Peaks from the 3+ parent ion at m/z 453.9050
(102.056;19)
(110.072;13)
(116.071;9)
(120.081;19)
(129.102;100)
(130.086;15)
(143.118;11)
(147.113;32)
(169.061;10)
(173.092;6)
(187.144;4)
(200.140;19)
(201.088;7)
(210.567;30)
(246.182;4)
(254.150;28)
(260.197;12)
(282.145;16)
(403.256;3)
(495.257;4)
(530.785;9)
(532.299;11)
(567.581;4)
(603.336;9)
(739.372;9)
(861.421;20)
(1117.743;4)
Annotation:
ion	m/z
y1	147.113
y2	260.197
y3	403.256
y4	532.299
y5	603.336
y7	861.421
y8++	495.257
y9++	530.785
y1-H2O	129.102
y1-NH3	130.086
b2-H2O	169.061
b3-H2O	282.145
a1	102.056
Likeliest peptide: EGIAKEEAEE[+14.0157]LK
Conf.: more likely than not
Also possible: EGIAKEEAE[+14.0157]ELK [less likely]
Protein: Large ribosomal subunit protein bL12 (rplL, P02394)
Residues: 99-110

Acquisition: The sample is from Bacillus subtilis subsp. subtilis str. 168. Experimental condition: strain: 168. Digestion enzyme: trypsin. Mass spectrometer used: Q Exactive.